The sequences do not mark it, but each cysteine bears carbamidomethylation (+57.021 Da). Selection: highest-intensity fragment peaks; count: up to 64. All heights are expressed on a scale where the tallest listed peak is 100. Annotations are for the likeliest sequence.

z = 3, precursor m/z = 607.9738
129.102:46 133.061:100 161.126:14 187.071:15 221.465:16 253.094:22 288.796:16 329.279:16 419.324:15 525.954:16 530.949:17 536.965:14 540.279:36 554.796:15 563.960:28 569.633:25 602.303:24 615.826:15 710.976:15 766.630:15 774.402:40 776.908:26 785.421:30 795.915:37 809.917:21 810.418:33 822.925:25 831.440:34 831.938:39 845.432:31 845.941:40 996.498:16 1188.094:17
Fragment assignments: [(133.061, "y1 +N"), (785.421, "y14^2"), (569.633, "y15^3 +H"), (253.094, "b2 +DH"), (615.826, "b10^2"), (774.402, "b13^2 +PGY"), (809.917, "b14^2 +A"), (845.432, "b15^2 +A"), (187.071, "y2-17"), (996.498, "y9-17"), (776.908, "y14-17^2"), (602.303, "precursor-17^3"), (810.418, "b14^2+i"), (845.941, "b15^2+i")]
Peptide: DHTAREVKHRPGYAAN
Estimated confidence: very likely, 90%
Other candidates: nothing close
Chemical formula: C77H120N28O24
Error: -1.9 ppm
Intensity explained: 50%
Cleavages seen: 6 of 15
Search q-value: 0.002
Species: Trichoplusia ni
Measured neutral mass: 1820.900 Da
Stretches of unproven order: T3-R10, P11-Y13

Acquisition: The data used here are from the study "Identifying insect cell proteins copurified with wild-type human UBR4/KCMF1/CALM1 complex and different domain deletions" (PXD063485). Origin (species): Trichoplusia ni. Sample conditions: strain: High Five cells; material: purified recombinant human UBR4/KCMF1/CALM1 complex with copurified insect proteins; extract: HisTrap affinity and size-exclusion purification. Protein digestion was performed with Asp-N. MS/MS on Orbitrap Exploris 480, fragmentation by HCD.